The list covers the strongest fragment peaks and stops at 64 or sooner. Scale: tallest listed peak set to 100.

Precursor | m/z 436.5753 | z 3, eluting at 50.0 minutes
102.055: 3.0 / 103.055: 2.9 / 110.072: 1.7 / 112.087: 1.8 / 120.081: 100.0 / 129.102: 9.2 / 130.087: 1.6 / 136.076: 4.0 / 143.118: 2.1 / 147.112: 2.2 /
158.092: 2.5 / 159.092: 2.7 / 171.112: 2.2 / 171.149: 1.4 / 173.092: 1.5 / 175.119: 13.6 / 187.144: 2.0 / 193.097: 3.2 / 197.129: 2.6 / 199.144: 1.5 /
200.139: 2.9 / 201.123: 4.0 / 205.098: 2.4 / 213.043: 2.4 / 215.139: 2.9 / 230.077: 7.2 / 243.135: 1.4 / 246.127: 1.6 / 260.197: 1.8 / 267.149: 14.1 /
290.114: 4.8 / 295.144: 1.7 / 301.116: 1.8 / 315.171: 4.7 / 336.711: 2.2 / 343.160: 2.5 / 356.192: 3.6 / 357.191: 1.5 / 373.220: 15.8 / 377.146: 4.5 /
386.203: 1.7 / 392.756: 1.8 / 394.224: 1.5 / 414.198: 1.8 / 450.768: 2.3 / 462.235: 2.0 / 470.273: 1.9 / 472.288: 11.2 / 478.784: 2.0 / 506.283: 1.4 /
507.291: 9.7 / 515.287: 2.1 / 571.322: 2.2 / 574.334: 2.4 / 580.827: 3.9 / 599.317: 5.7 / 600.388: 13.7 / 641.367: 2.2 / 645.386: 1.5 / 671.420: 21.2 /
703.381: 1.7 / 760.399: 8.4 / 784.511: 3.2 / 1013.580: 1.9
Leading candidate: FFGGDIAKVPTR (0.99)
Mods: none; Elemental formula: C61H94N16O16; Theoretical neutral mass: 1306.7034 Da; Matched intensity: 69%; Protein match: Glucosamine-6-phosphate isomerase (DPMN_115620, A0A9D4QTI7); Residues: 173-184; Neutral mass: 1306.704 Da; Order taken from the database: G4-D5, P10-T11
What each peak is: {"112.087": "imm(R-NH3)", "120.081": "imm(F)", "158.092": "y1-NH3", "175.119": "y1", "197.129": "internal-VP", "200.139": "internal-AK", "205.098": "internal-FG", "230.077": "internal-GGD", "267.149": "a2", "295.144": "b2", "343.160": "internal-GGDI", "356.192": "y3-NH3", "373.220": "y3", "377.146": "internal-FGGD", "392.756": "y7 2+", "472.288": "y4", "478.784": "y9 2+", "507.291": "y10 2+", "580.827": "y11 2+", "600.388": "y5", "671.420": "y6", "784.511": "y7", "1013.580": "y10"}

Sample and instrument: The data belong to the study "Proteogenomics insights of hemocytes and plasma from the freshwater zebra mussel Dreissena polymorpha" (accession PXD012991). The biological material was derived from Dreissena polymorpha. Proteolytic enzyme: trypsin. Instrument: Q Exactive.